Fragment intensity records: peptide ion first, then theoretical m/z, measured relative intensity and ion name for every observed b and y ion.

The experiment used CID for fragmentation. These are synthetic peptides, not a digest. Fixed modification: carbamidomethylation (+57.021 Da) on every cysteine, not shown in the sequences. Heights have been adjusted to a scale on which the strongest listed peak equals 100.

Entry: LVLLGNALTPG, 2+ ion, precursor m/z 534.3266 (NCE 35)
173.09(40) y2+
213.16(3) b2+
274.14(20) y3+
326.24(5) b3+
387.22(4) y4+
439.33(9) b4+
458.26(17) y5+
496.35(20) b5+
572.30(2) y6+
610.39(21) b6+
629.33(6) y7+
681.43(5) b7+
742.41(6) y8+
794.51(21) b8+
855.49(3) y9+
895.56(100) b9+
954.56(1) y10+

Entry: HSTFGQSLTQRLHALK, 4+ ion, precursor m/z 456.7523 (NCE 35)
147.11(2) y1+
156.77(1) y4+++
163.58(1) b3++
166.12(1) y3++
194.46(1) y5+++
225.10(3) b2+
237.11(4) b4++
246.50(2) y6+++
260.20(3) y2+
265.62(6) b5++
289.18(1) y7+++
322.87(3) y8+++
326.15(7) b3+
329.65(6) b6++
331.23(1) y3+
360.56(7) y9+++
369.24(2) y6++
373.17(6) b7++
415.21(2) b11+++
432.26(7) y11+++
433.27(11) y7++
451.27(6) y12+++
468.29(1) y4+
473.21(14) b4+
480.23(3) b9++
483.80(44) y8++
498.59(3) b13+++
500.29(2) y13+++
530.24(14) b5+
533.97(3) y14+++
540.34(20) y9++
544.26(1) b10++
559.97(5) b15+++
562.98(6) y15+++
581.38(1) y5+
583.85(100) y10++
622.31(1) b11++
658.29(7) b6+
676.39(7) y12++
737.48(1) y6+
745.33(4) b7+
747.38(1) b13++
749.93(1) y13++
800.45(1) y14++
839.44(1) b15++
858.41(1) b8+
865.54(1) y7+

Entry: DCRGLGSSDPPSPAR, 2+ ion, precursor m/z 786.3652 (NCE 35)
246.16(1) y2+
276.06(1) b2+
343.21(1) y3+
370.19(1) y7++
417.18(1) b8++
430.24(1) y4+
432.17(1) b3+
457.22(1) y9++
485.73(1) y10++
489.19(1) b4+
523.22(1) b10++
527.29(1) y5+
542.28(1) y11++
571.75(1) b11++
602.27(1) b5+
615.26(1) b12++
624.35(100) y6+
648.84(1) y13++
659.29(1) b6+
699.31(1) b14++
728.85(16) y14++
739.37(1) y7+
746.33(1) b7+
826.41(1) y8+
833.36(14) b8+
913.44(1) y9+
948.38(94) b9+
970.46(1) y10+
1045.44(1) b10+
1083.54(1) y11+
1140.56(1) y12+
1142.49(1) b11+
1229.52(1) b12+
1296.67(1) y13+
1397.61(1) b14+
1456.70(1) y14+

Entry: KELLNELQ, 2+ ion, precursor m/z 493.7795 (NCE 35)
147.08(20) y1+
258.14(3) b2+
260.16(18) y2+
364.20(3) b6++
371.23(17) b3+
389.20(11) y3+
420.74(10) b7++
484.31(91) b4+
503.25(8) y4+
598.36(11) b5+
616.33(9) y5+
727.40(27) b6+
729.41(7) y6+
840.48(100) b7+
858.46(3) y7+

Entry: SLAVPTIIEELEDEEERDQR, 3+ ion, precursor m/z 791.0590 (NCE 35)
272.16(4) b3+
303.18(1) y2+
352.18(1) y5++
371.23(5) b4+
418.20(1) y3+
468.28(1) b5+
481.22(1) y7++
538.73(1) y8++
569.33(1) b6+
574.31(1) y4+
603.26(1) y9++
659.80(1) y10++
682.41(1) b7+
703.35(1) y5+
724.32(2) y11++
795.50(1) b8+
832.39(1) y6+
845.38(2) y13++
952.45(2) y15++
961.43(1) y7+
977.49(1) b17++
1000.97(100) y16++
1035.00(1) b18++
1050.51(12) y17++
1053.58(1) b10+
1086.03(48) y18++
1099.03(1) b19++
1142.57(1) y19++
1166.67(1) b11+
1205.50(1) y9+
1295.71(1) b12+
1318.59(1) y10+
1410.74(1) b13+
1447.63(1) y11+
1576.67(1) y12+
1668.82(1) b15+
1797.86(1) b16+

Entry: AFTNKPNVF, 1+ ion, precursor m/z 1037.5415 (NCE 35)
320.16(1) b3+
379.20(1) y3+
434.20(8) b4+
476.25(10) y4+
562.30(15) b5+
604.35(11) y5+
659.35(4) b6+
718.39(11) y6+
773.39(8) b7+
819.44(11) y7+
872.46(100) b8+
966.50(1) y8+

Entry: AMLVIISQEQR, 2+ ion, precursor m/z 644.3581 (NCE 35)
175.12(1) y1+
203.08(6) b2+
303.18(24) y2+
316.17(26) b3+
324.16(1) y5++
415.24(46) b4+
432.22(36) y3+
437.24(2) y7++
486.78(2) y8++
528.32(100) b5+
543.32(17) y9++
560.28(46) y4+
608.84(1) y10++
641.41(1) b6+
647.31(1) y5+
728.44(29) b7+
760.39(84) y6+
856.50(33) b8+
873.48(83) y7+
972.55(21) y8+
985.54(25) b9+
1085.63(7) y9+
1113.60(26) b10+

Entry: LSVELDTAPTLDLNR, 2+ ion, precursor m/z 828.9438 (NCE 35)
289.16(6) y2+
300.19(1) b3+
402.25(59) y3+
414.73(1) y7++
429.23(18) b4+
450.25(1) y8++
517.27(45) y4+
542.32(12) b5+
558.29(1) y10++
614.83(2) y11++
630.36(12) y5+
657.35(24) b6+
679.35(5) y12++
728.89(12) y13++
731.40(11) y6+
758.39(32) b7+
772.40(1) y14++
828.46(1) y7+
829.43(1) b8+
899.49(100) y8+
926.48(1) b9+
1000.54(72) y9+
1027.53(4) b10+
1115.57(100) y10+
1140.61(14) b11+
1228.65(42) y11+
1255.64(10) b12+
1357.70(12) y12+
1368.73(5) b13+
1456.76(2) y13+
1482.77(6) b14+
1543.80(1) y14+